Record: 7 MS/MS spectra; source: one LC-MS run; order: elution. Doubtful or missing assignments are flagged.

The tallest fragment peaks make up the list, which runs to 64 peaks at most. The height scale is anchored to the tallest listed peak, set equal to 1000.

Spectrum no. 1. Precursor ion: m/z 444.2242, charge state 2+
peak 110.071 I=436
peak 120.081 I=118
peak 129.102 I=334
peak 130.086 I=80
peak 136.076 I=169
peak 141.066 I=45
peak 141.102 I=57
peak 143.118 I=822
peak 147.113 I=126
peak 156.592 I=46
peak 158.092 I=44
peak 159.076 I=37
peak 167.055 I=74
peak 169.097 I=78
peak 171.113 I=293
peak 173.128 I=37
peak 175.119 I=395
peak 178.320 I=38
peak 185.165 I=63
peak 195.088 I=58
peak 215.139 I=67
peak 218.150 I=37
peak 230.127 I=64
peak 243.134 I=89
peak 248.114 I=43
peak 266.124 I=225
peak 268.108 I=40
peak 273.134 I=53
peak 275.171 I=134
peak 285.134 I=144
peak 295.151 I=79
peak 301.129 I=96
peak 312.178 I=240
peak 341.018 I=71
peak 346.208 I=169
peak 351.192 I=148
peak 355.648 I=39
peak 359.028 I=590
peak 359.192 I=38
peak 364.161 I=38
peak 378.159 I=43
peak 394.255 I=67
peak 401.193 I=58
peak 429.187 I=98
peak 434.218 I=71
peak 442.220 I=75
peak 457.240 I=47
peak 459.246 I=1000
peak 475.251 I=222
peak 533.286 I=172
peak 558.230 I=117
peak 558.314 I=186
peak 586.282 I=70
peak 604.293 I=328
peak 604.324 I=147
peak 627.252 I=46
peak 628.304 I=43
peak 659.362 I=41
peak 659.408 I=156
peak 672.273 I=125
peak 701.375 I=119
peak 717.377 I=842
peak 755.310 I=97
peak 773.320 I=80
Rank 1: ADPAVMQR, probability 90%
Labelled peaks: 175.12 y1+, 533.29 y4+, 351.19 y6++, 604.32 y5+, 701.38 y6+, 434.22 y3+, 158.09 y1-NH3+, 159.08 a2+
Apparently also in the isolation window: AGHYENTVFHR, 3+, precursor 444.21. Ions: 266.12 b3+, 312.18 y2+, 429.19 b4+, 459.25 y3+, 558.23 b5+, 558.31 y4+, 659.36 y5+, 672.27 b6+, 773.32 b7+

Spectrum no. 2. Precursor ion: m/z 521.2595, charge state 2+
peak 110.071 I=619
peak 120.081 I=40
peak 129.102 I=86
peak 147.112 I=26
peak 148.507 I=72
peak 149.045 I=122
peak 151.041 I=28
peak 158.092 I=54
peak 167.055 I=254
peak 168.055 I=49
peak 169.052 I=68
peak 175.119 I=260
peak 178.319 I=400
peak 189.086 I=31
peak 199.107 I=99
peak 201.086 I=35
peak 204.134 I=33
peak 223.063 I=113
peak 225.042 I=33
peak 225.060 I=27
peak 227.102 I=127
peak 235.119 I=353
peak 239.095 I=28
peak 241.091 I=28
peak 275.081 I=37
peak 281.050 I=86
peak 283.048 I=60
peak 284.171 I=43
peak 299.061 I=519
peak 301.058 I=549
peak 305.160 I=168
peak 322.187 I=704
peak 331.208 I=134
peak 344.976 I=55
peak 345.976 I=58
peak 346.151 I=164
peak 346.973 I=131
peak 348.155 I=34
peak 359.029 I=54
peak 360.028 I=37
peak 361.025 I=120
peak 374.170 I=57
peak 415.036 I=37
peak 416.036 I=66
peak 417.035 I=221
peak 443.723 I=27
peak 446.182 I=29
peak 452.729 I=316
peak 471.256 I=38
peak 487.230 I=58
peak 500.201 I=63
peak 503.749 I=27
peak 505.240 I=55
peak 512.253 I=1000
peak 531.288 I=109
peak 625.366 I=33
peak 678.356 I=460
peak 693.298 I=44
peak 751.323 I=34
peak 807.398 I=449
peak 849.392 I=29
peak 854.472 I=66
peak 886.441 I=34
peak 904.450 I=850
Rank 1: HPEFAEGVR, probability 95%
Labelled peaks: 512.25 p-H2O++, 904.45 y8+, 110.07 imm. H, 678.36 y6+, 807.40 y7+, 235.12 b2+, 452.73 y8++, 175.12 y1+, 346.15 b3-H2O+, 331.21 y3+, 227.10 internal-PE, 531.29 y5+, 199.11 internal-PE-CO, 374.17 internal-PEF, 158.09 y1-NH3+, 693.30 b6-H2O+, 120.08 imm. F, 201.09 internal-AE, 886.44 y8-H2O+, 348.16 internal-EFA, 849.39 b8-H2O+, 443.72 y8-H2O++

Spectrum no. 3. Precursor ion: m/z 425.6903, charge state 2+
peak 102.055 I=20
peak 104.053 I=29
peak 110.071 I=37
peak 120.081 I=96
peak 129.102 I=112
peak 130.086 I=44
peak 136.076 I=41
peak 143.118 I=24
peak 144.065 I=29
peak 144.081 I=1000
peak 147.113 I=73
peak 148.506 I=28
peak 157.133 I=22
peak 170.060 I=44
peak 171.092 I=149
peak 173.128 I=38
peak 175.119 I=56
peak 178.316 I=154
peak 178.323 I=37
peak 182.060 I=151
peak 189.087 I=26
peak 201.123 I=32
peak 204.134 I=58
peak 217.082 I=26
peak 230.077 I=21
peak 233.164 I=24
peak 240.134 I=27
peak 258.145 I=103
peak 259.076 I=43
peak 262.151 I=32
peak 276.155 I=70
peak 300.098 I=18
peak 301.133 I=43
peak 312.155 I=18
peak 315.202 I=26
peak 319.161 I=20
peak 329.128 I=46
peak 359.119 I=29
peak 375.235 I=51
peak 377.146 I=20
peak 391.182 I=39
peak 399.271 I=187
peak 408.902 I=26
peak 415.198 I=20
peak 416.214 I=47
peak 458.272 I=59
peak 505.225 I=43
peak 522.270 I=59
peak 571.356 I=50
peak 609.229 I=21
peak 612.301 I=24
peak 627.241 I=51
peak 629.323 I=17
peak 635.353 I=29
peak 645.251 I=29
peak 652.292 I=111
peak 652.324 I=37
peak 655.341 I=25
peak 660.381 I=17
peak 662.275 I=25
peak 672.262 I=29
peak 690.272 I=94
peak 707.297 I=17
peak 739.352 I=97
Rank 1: no reliable match

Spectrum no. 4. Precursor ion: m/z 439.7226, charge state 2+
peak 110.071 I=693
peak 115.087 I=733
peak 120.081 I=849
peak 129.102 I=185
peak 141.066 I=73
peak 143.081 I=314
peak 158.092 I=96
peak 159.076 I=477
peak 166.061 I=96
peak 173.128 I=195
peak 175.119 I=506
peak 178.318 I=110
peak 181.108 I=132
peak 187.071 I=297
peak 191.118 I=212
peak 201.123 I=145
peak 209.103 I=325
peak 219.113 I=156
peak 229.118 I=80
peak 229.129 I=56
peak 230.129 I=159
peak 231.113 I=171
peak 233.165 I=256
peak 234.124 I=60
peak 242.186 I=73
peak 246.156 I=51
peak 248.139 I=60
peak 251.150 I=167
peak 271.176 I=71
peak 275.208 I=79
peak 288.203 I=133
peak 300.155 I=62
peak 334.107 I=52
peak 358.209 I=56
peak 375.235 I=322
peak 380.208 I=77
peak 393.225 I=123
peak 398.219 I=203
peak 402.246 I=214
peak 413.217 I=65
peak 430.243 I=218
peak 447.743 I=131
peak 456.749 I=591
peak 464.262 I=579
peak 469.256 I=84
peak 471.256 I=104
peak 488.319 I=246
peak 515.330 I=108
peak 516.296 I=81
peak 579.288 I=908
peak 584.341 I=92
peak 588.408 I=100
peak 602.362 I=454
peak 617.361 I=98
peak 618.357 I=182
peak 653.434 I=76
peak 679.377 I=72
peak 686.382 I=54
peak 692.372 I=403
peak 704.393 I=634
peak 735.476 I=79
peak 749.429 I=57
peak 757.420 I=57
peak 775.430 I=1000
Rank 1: DALDAFAR, probability 95%
Labelled peaks: 579.29 y5+, 120.08 imm. F, 464.26 y4+, 175.12 y1+, 159.08 a2+, 692.37 y6+, 187.07 b2+, 393.23 y3+, 158.09 y1-NH3+, 300.16 b3+, 229.13 y2-NH3+, 246.16 y2+
Apparently also in the isolation window: AAFIHASEISLR, 3+, precursor 438.91. Ions: 143.08 b2+, 288.20 y2+, 375.24 y3+, 488.32 y4+, 617.36 y5+, 704.39 y6+, 775.43 y7+

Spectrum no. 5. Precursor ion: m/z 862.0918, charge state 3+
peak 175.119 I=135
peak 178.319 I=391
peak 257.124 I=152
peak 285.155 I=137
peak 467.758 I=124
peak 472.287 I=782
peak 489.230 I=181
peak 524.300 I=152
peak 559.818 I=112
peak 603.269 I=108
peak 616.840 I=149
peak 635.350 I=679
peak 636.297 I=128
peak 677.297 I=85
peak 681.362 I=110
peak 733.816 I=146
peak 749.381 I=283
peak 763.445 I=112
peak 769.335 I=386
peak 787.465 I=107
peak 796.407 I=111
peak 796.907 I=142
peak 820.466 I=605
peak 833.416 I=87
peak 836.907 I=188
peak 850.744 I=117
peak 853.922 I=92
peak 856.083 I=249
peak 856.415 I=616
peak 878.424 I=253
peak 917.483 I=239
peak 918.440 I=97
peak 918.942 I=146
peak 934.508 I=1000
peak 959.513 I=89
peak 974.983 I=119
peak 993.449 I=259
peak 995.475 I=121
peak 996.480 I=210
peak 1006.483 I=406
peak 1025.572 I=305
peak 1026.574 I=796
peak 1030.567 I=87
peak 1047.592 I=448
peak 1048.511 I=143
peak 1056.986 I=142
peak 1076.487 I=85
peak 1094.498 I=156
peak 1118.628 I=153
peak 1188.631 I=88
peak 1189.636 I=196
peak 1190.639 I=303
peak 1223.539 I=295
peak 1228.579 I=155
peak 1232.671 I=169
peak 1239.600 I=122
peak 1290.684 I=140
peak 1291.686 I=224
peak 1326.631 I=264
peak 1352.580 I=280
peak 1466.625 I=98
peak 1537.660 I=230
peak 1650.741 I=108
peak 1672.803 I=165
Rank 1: KGSSEFIEDTEENALNGKYPLSR, probability 50%; else KGSTDFIEDTEENALNGKYPLSR, probability 45%
Different peptides fit this precursor.
Labelled peaks under the best match: 934.51 y8+, 472.29 y4+, 635.35 y5+, 856.42 p-NH3+++, 820.47 y7+, 1047.59 y9+, 769.34 b14++, 1223.54 b11+, 749.38 b7+, 1352.58 b12+, 993.45 b9+, 878.42 b8+, 856.08 p-H2O+++, 917.48 y8-NH3+, 1537.66 b14+, 489.23 b5+, 1232.67 y11+, 1094.50 b10+, 1228.58 y22++, 1118.63 y10+, 524.30 y9++, 616.84 y11++, 733.82 b13++, 918.94 y16++ M+1, 1048.51 y18++, 796.91 y14++ M+1, 1056.99 b19++, 285.16 internal-LNG, 175.12 y1+, 636.30 b6+, 467.76 y8++, 974.98 y17++, 559.82 y10++, 763.45 y6+, 796.41 y14++, 681.36 y12++, 1650.74 b15+, 603.27 b11-H2O++, 1466.63 b13+, 918.44 y16++, 853.92 y15++, 1030.57 y9-NH3+, 1076.49 b10-H2O+

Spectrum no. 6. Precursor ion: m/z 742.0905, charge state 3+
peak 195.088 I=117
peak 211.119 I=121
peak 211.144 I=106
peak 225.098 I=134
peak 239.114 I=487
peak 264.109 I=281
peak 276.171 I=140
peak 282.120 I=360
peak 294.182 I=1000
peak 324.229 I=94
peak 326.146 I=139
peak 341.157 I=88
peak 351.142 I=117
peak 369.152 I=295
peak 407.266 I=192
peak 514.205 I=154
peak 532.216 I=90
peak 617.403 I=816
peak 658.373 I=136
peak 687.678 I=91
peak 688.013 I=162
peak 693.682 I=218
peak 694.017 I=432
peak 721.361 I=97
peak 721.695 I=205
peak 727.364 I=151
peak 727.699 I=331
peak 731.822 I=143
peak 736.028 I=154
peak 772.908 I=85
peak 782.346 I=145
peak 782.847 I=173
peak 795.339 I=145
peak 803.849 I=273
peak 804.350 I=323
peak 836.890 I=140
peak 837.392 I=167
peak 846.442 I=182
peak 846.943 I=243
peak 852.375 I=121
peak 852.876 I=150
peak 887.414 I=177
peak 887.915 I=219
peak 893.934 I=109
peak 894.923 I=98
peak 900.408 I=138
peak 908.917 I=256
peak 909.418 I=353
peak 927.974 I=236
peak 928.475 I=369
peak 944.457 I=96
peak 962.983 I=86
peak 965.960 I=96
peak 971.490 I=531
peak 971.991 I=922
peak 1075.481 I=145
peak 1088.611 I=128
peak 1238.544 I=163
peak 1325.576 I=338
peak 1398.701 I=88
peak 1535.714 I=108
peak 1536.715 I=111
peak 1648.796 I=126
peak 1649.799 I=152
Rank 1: none found

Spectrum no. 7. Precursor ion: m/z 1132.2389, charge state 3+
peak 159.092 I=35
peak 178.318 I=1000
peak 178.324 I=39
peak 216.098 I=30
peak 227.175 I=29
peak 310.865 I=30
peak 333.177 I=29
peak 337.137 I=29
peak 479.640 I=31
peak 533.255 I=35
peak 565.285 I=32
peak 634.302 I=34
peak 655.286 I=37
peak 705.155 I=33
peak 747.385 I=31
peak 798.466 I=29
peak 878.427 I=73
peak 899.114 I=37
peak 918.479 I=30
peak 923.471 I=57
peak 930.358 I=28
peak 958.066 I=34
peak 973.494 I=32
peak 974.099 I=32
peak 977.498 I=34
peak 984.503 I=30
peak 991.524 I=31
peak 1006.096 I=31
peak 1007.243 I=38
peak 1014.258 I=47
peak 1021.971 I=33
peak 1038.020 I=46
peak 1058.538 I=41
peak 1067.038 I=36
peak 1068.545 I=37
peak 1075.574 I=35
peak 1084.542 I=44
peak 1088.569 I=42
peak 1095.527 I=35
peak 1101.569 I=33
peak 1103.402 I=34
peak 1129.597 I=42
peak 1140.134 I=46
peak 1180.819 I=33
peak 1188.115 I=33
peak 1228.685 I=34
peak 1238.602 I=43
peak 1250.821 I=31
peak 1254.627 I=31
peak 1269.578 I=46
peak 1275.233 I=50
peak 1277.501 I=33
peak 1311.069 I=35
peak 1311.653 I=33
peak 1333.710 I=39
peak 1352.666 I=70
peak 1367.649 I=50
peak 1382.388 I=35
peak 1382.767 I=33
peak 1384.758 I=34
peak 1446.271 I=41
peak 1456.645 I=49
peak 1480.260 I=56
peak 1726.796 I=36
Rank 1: no peptide assigned

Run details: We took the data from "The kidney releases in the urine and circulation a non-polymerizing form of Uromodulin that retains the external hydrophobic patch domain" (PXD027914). Experimental condition: organism: Homo sapiens; method: Orbitrap Fusion Lumos, trypsin digest, EThcD. The proteins were cleaved with trypsin. Fragmented using HCD.